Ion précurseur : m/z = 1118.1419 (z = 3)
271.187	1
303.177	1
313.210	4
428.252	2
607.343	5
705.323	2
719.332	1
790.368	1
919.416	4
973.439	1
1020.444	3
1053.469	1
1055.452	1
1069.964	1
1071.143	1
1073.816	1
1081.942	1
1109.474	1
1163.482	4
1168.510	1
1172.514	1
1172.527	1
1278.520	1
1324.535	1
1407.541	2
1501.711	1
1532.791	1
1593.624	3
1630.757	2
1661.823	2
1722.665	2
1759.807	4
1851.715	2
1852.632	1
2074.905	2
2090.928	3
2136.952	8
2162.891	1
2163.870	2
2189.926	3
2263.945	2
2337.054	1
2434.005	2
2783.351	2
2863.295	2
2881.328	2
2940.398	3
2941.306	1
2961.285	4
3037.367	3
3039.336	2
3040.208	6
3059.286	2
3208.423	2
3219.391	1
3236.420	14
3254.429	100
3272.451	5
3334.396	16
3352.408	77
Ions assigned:
303.18 y3 +GAR
719.33 y7
790.37 y8 +A
919.42 y9 +E
1163.48 y11 +ED
1278.52 y12 +D
1407.54 y13 +E
1593.62 y15 +GE
1722.67 y16 +E
1851.72 y17 +E
2162.89 y20 +PTI
1081.94 y20++
2263.95 y21 +T
1324.54 y25++
3040.21 y29
313.21 b2 +RR
705.32 b6
1501.71 b14
1630.76 b15 +E
1759.81 b16 +E
973.44 b18++ +GE
2074.91 b19 +E
2189.93 b20 +D
2434.01 b22 +ED
607.34 b6-H3PO4
1172.53 b11-H2O
1532.79 b15-H3PO4
1661.82 b16-H3PO4
1168.51 b22-H3PO4++
3352.41 parent
Likeliest peptide: RRPGAS[+79.9663]PTGETPTIEEGEEDEDEASEAEGAR
How sure: 90%
Could also be: none
Calculated monoisotopic mass: 3351.4012 Da; Precursor error: +0.8 ppm; Explained intensity: 43%; Bond coverage: 14 of 30; Organism: Homo sapiens; Order not shown by the fragments: P3-S6, P7-E10, P12-I14, G17-E18, E21-D22, S25-E28, G29-R31

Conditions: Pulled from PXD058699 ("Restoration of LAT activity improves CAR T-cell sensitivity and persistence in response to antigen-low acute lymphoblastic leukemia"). Sample species: Homo sapiens. Peptides were generated by digestion with trypsin. For these measurements the instrument was Q Exactive HF-X. Peaks come from MaxQuant's processed lists, in which most multiply charged fragments are given as 1+.